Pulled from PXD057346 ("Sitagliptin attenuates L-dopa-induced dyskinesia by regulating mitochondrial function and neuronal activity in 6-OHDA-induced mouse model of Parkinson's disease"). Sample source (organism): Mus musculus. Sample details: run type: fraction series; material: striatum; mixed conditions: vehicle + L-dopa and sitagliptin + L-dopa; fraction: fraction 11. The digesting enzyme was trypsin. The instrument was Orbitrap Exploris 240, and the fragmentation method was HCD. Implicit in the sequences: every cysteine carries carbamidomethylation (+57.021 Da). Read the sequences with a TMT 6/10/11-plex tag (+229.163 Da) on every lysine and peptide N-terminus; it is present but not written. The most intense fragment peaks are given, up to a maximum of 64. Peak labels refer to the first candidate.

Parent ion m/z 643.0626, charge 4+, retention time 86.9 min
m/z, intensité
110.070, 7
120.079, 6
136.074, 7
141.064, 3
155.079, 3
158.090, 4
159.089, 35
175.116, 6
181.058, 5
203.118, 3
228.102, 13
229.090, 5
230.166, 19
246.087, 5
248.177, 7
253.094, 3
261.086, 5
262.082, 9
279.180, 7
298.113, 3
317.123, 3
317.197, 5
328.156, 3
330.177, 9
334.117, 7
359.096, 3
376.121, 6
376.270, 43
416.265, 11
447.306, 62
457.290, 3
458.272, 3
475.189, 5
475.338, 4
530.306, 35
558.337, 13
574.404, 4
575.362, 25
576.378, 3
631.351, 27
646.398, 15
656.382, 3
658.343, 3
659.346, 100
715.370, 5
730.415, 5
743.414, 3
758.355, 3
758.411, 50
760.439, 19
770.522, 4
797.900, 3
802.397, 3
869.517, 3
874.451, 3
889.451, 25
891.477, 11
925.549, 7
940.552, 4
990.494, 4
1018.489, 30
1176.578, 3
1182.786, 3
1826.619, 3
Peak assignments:
b4: 659.35
y2: 447.31
b5: 758.41
y1: 376.27
imm(W): 159.09
b3: 530.31
b7: 1018.49
a4: 631.35
y3: 575.36
b6: 889.45
y5: 760.44
tag ion: 230.17
y4: 646.40
y3-NH3: 558.34
y6: 891.48
b2: 416.27
M[Oxidation]N internal: 262.08
WM[Oxidation] internal: 334.12
M[Oxidation]NN internal: 376.12
MN internal: 246.09
ME internal: 261.09
b1: 317.20
NN internal: 229.09
a5: 730.42
M[Oxidation]NNV internal: 475.19
a7: 990.49
NNV internal: 328.16
MNA internal: 317.12
y5-NH3: 743.41
y6-NH3: 874.45
Best match: SVNEVMEWM[Oxidation]NNVMNAQAK
ID confidence: 99%
Calculated mass: 2568.2540 Da
Precursor error: -12.7 ppm
Intensity explained: 79%
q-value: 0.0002
Organism: Mus musculus
Neutral mass: 2568.221 Da